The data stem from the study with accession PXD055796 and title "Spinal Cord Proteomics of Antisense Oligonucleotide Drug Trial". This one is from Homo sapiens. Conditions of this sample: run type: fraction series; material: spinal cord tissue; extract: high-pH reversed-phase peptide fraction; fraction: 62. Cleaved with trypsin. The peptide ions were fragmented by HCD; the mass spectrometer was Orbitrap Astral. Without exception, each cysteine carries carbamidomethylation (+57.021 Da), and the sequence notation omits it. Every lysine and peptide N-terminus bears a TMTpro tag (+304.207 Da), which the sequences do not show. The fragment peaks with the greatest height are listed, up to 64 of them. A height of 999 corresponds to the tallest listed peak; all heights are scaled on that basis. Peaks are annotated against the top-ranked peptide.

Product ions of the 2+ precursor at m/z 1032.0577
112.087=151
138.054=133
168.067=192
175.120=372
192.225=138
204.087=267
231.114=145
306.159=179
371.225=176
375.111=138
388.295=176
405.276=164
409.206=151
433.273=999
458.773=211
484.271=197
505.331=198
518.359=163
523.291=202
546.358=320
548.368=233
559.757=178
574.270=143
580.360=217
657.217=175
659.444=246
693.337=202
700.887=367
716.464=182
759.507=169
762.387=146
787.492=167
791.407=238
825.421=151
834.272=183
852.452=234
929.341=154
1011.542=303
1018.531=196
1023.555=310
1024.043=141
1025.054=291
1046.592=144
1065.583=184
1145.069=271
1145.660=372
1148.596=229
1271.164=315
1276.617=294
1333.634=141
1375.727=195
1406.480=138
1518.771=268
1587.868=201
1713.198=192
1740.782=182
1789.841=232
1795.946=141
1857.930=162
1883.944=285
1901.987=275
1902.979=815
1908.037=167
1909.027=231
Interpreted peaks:
  112.087 imm. R-NH3
  175.120 y1
  306.159 y2
  405.276 a1
  433.273 b1
  518.359 a2
  546.358 b2
  659.444 b3
  759.507 a4
  787.492 b4
  791.407 y7
  1018.531 y10
  1023.555 precursor-NH3++
  1276.617 y12
Call: QLLQEEVGAVGVETMR, confident, 99%
PTMs: only the fixed ones
Chemical formula: C82[13C]7H152N22[15N]2O29S
Mass error: -2.2 ppm
Matched intensity: 27%
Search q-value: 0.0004
Stretches of unproven order: V7-A9, V10-T14